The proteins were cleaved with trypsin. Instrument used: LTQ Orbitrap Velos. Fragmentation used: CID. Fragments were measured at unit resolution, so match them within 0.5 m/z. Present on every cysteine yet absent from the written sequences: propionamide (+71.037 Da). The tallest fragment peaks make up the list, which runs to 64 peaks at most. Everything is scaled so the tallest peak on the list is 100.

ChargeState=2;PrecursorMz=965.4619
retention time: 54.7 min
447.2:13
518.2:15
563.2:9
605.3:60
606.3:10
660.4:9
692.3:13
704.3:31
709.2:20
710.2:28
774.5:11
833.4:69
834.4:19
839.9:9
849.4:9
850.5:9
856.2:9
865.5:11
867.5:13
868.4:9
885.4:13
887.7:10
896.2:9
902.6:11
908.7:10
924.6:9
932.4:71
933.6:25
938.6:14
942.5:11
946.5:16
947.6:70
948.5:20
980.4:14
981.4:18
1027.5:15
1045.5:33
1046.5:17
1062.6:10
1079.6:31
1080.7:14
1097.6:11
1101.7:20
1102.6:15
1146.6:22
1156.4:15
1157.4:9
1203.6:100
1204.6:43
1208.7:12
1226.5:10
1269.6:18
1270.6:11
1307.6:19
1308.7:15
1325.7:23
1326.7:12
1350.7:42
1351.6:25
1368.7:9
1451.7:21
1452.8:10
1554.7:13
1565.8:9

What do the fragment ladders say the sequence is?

The 2+ precursor at m/z 965.4619 corresponds to a neutral mass of 1928.909 Da.

y ladder, read from the C-terminal end, beginning with water plus a proton (19.018):
y 447.2: +428.2 = a gap of unknown composition
y 518.2: +71.0 = A
y 605.3: +87.1 = S
y 704.3: +99.0 = V
y 833.4: +129.1 = E
y 932.4: +99.0 = V
y 1045.5: +113.1 = L/I
y 1146.6: +101.1 = T
y 1203.6: +57.0 = G
y 1350.7: +147.1 = F
y 1451.7: +101.0 = T
y 1565.8: +114.1 = N
Taking the last y ion from MH+ leaves 364.1 = a gap of unknown composition

b fragments, read from the N-terminus, starting with one proton (1.007):
b 885.4: +884.4 = a gap of unknown composition
b 1097.6: +212.2 = a gap consistent with D + P, or L/I + V
b 1226.5: +128.9 = E
b 1325.7: +99.2 = V
b 1554.7: +229.0 = a gap consistent with D + N, or K/Q + T
The whole peptide (MH+ - H2O) lies 357.2 above the last b ion, matching a gap of unknown composition

Joining the ladders at b 1554.7 and y 447.2: 71.0 = A

Partial sequence: <gap 364.1>NTFGTLVEVSAA<gap 357.2>. Mass does not tell L from I, so L stands for either.

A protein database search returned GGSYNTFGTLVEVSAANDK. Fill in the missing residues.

GGSY accounts for the 364.1 gap (calc. 364.138).
NDK accounts for the 357.2 gap (calc. 357.165).
The peptide's calculated mass is 1928.912 Da.

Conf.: firm, 99%
Fragment ions: 447.2 (y4), 518.2 (y5), 605.3 (y6), 704.3 (y7), 833.4 (y8), 932.4 (y9), 1045.5 (y10), 1146.6 (y11), 1203.6 (y12), 1350.7 (y13), 1451.7 (y14), 1565.8 (y15), 908.7 (y17^2), 885.4 (b9), 1097.6 (b11), 1226.5 (b12), 1325.7 (b13), 1554.7 (b16), 1027.5 (y10-H2O), 563.2 (b6-NH3), 709.2 (b7-H2O), 710.2 (b7-NH3), 980.4 (b10-H2O), 981.4 (b10-NH3), 1307.6 (b13-H2O), 606.3 (y6 M+1), 834.4 (y8 M+1), 933.6 (y9 M+1), 1046.5 (y10 M+1), 1204.6 (y12 M+1), 1308.7 (b13-H2O M+1), 1326.7 (b13 M+1), 1351.6 (y13 M+1), 1452.8 (y14 M+1)